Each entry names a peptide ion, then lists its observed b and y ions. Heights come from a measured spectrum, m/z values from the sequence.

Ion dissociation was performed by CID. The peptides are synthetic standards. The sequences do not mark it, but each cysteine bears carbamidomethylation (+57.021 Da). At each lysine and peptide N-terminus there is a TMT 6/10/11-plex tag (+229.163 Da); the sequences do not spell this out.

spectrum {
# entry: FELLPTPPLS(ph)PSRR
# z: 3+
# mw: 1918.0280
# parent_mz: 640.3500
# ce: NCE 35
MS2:
258.156   16 = y4++
331.220   2 = y2
341.655   2 = y5++
377.239   3 = b1
398.197   4 = y6++
446.724   86 = y7++
495.250   97 = y8++
506.281   10 = b2
515.305   8 = y4
545.774   17 = y9++
594.300   17 = y10++
619.365   37 = b3
650.842   2 = y11++
682.303   5 = y5
707.384   3 = y12++
732.449   100 = b4
771.906   1 = y13++
795.387   7 = y6
829.502   1 = b5
872.965   20 = b13++
892.440   27 = y7
930.550   74 = b6
989.493   21 = y8
1090.541   3 = y9
1124.655   1 = b8
1187.593   3 = y10
1237.739   1 = b9
}

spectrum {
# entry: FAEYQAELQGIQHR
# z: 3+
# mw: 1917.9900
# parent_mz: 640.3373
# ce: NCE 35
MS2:
305.675   6 = y5++
312.178   14 = y2
369.704   1 = y6++
377.239   6 = b1
426.246   22 = y7++
440.236   29 = y3
448.276   9 = b2
490.767   5 = y8++
526.286   8 = y9++
553.320   25 = y4
577.318   61 = b3
590.315   10 = y10++
610.342   100 = y5
671.847   4 = y11++
736.368   4 = y12++
738.401   64 = y6
740.382   27 = b4
771.887   8 = y13++
851.485   40 = y7
868.440   42 = b5
872.946   34 = b13++
939.477   18 = b6
980.527   8 = y8
1051.564   12 = y9
1068.520   45 = b7
1181.604   8 = b8
1366.684   3 = b10
}

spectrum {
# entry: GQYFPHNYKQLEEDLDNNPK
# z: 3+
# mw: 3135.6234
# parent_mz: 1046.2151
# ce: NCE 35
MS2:
376.276   14 = y1
415.250   8 = b2
465.266   1 = y6++
473.328   44 = y2
480.250   3 = b6++
578.314   16 = b3
587.371   7 = y3
618.804   1 = b8++
651.822   1 = y9++
701.414   56 = y4
725.382   36 = b4
772.394   4 = y11++
797.433   21 = b9++
816.441   15 = y5
822.435   1 = b5
861.462   18 = b10++
918.004   15 = b11++
929.525   42 = y6
951.023   12 = y12++
959.494   12 = b6
982.525   90 = b12++
1032.554   5 = y13++
1073.537   8 = b7
1089.576   15 = y14++
1104.560   82 = b14++
1158.105   4 = y15++
1161.102   16 = b15++
1173.595   12 = y8
1206.632   66 = y16++
1218.615   100 = b16++
1236.600   5 = b8
1275.637   15 = b17++
1280.166   18 = y17++
1302.637   8 = y9
1332.658   53 = b18++
1361.698   12 = y18++
1381.185   5 = b19++
1415.722   8 = y10
1425.727   3 = y19++
1543.780   5 = y11
1593.858   3 = b9
}

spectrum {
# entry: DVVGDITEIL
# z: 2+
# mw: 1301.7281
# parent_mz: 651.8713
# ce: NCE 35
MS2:
245.186   12 = y2
475.276   8 = y4
543.334   8 = b3
715.382   8 = b5
760.409   4 = y7
828.466   23 = b6
929.514   8 = b7
1058.557   100 = b8
}

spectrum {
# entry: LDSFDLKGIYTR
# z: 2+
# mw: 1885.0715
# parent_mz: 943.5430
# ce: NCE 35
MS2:
276.167   1 = y2
343.254   13 = b1
439.230   4 = y3
458.281   33 = b2
483.800   3 = y6++
540.342   35 = y7++
545.313   5 = b3
552.314   1 = y4
597.856   3 = y8++
609.336   15 = y5
639.379   4 = b7++
667.890   2 = b8++
671.390   3 = y9++
692.382   6 = b4
714.906   72 = y10++
724.432   10 = b9++
772.420   16 = y11++
805.963   13 = b10++
807.409   98 = b5
856.487   12 = b11++
920.493   8 = b6
966.593   8 = y6
1079.677   100 = y7
1194.704   8 = y8
1277.751   11 = b7
1334.772   4 = b8
1341.773   6 = y9
1428.805   35 = y10
1447.856   4 = b9
1543.832   14 = y11
1610.919   2 = b10
1711.967   11 = b11
}

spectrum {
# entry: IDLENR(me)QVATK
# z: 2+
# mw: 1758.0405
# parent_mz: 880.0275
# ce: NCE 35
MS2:
343.254   8 = b1
376.276   19 = y1
458.281   41 = b2
473.306   2 = y6++
477.323   18 = y2
492.787   1 = b6++
530.327   57 = y7++
548.361   25 = y3
571.365   9 = b3
594.849   3 = y8++
606.351   3 = b8++
641.869   7 = b9++
647.429   13 = y4
651.391   100 = y9++
692.393   5 = b10++
700.408   34 = b4
708.904   18 = y10++
775.488   20 = y5
814.451   9 = b5
945.604   6 = y6
984.568   8 = b6
1059.647   28 = y7
1112.626   6 = b7
1188.690   3 = y8
1211.695   11 = b8
1282.732   11 = b9
1301.774   24 = y9
1383.779   9 = b10
1416.801   10 = y10
}